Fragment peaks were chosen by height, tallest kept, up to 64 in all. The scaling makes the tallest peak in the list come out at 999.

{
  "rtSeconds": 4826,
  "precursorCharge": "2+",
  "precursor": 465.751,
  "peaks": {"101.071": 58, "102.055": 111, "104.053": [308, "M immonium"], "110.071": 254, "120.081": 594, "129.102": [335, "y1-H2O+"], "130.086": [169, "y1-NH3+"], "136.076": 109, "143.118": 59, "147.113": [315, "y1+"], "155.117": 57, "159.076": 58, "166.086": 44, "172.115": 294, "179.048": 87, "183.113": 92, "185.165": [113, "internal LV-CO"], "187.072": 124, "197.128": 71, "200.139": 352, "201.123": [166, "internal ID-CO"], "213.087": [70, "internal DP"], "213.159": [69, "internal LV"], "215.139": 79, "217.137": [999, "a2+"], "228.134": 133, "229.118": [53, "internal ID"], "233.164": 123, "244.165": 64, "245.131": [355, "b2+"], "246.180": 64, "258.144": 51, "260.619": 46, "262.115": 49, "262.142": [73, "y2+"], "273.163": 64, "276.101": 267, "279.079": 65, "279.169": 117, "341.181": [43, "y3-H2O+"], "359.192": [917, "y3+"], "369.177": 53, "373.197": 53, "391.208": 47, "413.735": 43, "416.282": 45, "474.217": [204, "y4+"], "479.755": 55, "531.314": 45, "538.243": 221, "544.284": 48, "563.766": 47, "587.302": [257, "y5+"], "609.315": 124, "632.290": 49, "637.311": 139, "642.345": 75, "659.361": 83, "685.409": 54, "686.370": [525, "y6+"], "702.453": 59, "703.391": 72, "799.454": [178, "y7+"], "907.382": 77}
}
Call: MLVIDPDK
Reliability: confident, 99%
PTMs: none; Chemical formula: C41H71N9O13S; Theoretical neutral mass: 929.4892 Da; Backbone bonds with an ion: 7 of 7; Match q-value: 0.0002; Neutral mass: 929.487 Da; Residues whose order the peaks leave open: none

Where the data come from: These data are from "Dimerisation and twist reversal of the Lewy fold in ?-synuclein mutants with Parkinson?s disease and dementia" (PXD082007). Source organism: Homo sapiens. Sample conditions: material: brain; extract: sarkosyl-insoluble fraction; method: label-free LC-MS/MS, Q Exactive Plus. Protein cleavage by trypsin. Fragmentation was carried out by HCD.